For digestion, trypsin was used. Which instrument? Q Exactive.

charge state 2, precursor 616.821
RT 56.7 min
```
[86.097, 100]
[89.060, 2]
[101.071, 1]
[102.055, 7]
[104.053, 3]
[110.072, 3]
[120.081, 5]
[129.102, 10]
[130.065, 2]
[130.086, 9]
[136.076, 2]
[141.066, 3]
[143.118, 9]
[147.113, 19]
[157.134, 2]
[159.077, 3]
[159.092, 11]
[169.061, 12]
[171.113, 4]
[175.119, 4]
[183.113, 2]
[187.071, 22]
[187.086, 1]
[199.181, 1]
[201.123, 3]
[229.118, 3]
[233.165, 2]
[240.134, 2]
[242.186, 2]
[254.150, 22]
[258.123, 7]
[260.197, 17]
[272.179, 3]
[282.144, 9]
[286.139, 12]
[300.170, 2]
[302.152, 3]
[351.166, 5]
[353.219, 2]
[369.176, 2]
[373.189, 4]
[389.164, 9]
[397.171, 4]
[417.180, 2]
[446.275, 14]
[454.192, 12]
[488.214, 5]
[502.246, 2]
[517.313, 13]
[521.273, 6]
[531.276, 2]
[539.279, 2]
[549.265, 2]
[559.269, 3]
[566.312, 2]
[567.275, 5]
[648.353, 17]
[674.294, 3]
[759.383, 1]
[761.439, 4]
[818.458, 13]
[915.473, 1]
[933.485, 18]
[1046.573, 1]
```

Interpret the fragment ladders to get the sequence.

Precursor neutral mass is 1231.627 Da (m/z 616.821, charge state 2+).

y ions in order from the C-terminus, measured from water plus a proton (19.018):
y1 147.113: +128.095 = K
y2 260.197: +113.084 = L/I
y3 446.275: +186.078 = W
y4 517.313: +71.038 = A
y5 648.353: +131.040 = M
y6 761.439: +113.086 = L/I
y7 818.458: +57.019 = G
y8 933.485: +115.027 = D
y9 1046.573: +113.088 = L/I
Taking the last y ion from MH+ leaves 186.06 = a gap that could be W, or A + D, or E + G

The steps fix <186.06>LDGLMAWLK, where a mass stands for residues that they leave open. L stands for leucine or isoleucine, which have the same mass.

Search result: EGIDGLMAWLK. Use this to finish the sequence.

Gap 186.06 -> EG (186.064)
Whole peptide: calculated 1231.627 Da, measured 1231.627.

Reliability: secure, 99%
Ion assignments: [(86.097, "imm L/I"), (102.055, "a1"), (104.053, "imm M"), (129.102, "y1-H2O"), (130.086, "y1-NH3"), (143.118, "int(GI-CO)"), (147.113, "y1"), (159.077, "a2"), (159.092, "imm W"), (169.061, "b2-H2O"), (171.113, "int(GI)"), (187.071, "b2"), (201.123, "int(ID-CO)"), (229.118, "int(ID)"), (242.186, "y2-H2O"), (258.123, "int(AW)"), (260.197, "y2"), (282.144, "b3-H2O"), (286.139, "int(GID)"), (300.170, "int(WL)"), (302.152, "int(GLM)"), (373.189, "int(GLMA)"), (389.164, "int(MAW)"), (397.171, "b4-H2O"), (417.180, "int(DGLM)"), (446.275, "y3"), (454.192, "b5-H2O"), (502.246, "int(LMAW)"), (517.313, "y4"), (567.275, "b6-H2O"), (648.353, "y5"), (761.439, "y6"), (818.458, "y7"), (915.473, "y8-H2O"), (933.485, "y8"), (1046.573, "y9")]